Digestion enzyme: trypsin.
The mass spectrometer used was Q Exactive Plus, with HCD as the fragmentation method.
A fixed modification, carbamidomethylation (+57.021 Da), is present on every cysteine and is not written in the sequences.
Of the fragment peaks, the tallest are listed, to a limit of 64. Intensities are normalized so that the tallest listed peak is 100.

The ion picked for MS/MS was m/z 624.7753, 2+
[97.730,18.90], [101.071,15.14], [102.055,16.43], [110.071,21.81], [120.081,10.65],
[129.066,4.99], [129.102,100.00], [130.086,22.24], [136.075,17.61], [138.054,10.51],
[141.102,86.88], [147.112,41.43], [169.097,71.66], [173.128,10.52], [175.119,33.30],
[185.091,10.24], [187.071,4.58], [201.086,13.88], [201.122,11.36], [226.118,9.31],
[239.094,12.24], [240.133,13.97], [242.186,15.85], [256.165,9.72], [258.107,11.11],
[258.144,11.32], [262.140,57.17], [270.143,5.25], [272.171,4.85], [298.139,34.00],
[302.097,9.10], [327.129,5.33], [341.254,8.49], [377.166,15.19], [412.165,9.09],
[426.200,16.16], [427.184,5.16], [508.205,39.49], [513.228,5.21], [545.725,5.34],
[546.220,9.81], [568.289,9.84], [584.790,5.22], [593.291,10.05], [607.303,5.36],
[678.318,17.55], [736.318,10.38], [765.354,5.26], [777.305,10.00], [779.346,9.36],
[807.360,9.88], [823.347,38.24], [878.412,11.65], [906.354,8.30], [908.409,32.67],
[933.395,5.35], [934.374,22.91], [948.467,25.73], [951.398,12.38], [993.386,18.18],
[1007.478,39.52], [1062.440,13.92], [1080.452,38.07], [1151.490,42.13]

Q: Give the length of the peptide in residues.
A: Residue count: 11.

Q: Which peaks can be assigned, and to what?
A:
- 101.071: Q immonium
- 102.055: E immonium
- 129.102: y1-H2O
- 130.086: y1-NH3
- 141.102: a2
- 147.112: y1
- 169.097: b2
- 173.128: int. SL-CO
- 201.086: int. AE
- 201.122: int. SL
- 258.107: int. EQ
- 262.140: y2
- 270.143: a3
- 298.139: b3
- 377.166: y3
- 426.200: b4
- 508.205: y4
- 513.228: b5
- 736.318: y6
- 823.347: y7
- 933.395: y8-H2O
- 934.374: y8-NH3
- 951.398: y8
- 1062.440: y9-H2O
- 1080.452: y9
- 1151.490: y10

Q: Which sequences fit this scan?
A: PAEQSLDMDDK
Match probability: 99%

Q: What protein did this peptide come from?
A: Band 4.1-like protein 1 (Epb41l1, Q9Z2H5), residues 56 to 66.

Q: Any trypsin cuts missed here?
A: Missed cleavages: none.

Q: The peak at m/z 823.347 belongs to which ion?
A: At m/z 823.347 the ion is y7, which denotes the last 7 residues (SLDMDDK), charge 1+.